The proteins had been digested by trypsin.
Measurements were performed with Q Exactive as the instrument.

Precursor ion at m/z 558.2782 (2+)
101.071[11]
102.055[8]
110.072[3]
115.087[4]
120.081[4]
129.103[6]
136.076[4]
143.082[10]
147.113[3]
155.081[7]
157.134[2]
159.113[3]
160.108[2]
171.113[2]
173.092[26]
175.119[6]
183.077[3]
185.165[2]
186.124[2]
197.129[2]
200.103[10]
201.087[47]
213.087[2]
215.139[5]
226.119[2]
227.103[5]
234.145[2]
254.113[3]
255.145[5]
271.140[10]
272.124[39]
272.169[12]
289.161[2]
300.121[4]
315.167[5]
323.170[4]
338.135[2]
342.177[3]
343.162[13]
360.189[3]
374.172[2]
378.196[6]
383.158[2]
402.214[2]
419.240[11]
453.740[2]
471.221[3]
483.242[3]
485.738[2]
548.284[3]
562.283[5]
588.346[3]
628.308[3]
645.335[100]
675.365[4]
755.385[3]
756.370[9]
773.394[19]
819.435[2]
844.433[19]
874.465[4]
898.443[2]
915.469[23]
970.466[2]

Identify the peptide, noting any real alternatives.
AEAAQPEFPR
Confidence: high, 99%
Close rivals: n/a

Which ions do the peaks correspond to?
175.119 y1
272.169 y2
419.240 y3
548.284 y4
645.335 y5
323.170 y5²⁺
773.394 y6
844.433 y7
915.469 y8
201.087 b2
272.124 b3
343.162 b4
471.221 b5
255.145 y2-NH3
402.214 y3-NH3
628.308 y5-NH3
755.385 y6-H2O
756.370 y6-NH3
378.196 y6-H2O²⁺
898.443 y8-NH3
183.077 b2-H2O
254.113 b3-H2O
173.092 a2
315.167 a4
115.087 int AA-CO
143.082 int AA
200.103 int AQ
226.119 int QP
227.103 int PE
271.140 int AAQ
374.172 int PEF
101.071 imm Q
102.055 imm E
120.081 imm F